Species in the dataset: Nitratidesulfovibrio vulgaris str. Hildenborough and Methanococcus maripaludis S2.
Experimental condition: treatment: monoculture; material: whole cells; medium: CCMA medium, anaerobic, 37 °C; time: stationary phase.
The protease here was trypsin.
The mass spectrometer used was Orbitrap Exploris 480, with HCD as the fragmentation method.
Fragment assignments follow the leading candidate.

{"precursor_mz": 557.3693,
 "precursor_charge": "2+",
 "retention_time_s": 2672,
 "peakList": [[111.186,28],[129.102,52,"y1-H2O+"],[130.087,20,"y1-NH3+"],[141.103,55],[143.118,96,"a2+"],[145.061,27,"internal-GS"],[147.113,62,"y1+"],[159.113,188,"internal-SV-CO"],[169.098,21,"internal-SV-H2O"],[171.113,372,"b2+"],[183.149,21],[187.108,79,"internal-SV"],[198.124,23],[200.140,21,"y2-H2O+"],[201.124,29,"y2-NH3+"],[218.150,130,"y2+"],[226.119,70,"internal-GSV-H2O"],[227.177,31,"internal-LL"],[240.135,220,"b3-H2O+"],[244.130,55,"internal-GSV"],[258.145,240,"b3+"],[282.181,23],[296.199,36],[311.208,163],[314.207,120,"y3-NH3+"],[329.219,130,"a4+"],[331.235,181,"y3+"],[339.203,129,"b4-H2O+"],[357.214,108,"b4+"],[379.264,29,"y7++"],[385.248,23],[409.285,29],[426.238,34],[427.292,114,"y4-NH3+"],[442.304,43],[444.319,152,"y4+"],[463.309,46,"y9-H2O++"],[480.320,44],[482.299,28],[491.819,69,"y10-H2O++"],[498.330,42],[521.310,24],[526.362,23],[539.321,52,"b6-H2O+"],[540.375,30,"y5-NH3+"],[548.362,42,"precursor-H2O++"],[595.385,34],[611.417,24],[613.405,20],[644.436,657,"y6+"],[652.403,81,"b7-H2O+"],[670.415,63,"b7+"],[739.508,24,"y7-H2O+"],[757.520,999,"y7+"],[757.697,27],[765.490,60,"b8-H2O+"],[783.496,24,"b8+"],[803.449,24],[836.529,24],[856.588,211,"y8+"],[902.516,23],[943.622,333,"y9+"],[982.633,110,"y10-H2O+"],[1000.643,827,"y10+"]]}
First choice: IGSVLSLLLAK
Estimated confidence: very strong
Formula: C52H96N12O14
Calculated mass: 1112.7169 Da
Share of listed intensity explained: 89%
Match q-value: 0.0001
Protein match: Malate dehydrogenase (mdh, Q6LZI3)
Position in protein: 12-22
Protein's organism: Methanococcus maripaludis
Measured neutral mass: 1112.724 Da
Order not shown by the fragments: S6-L7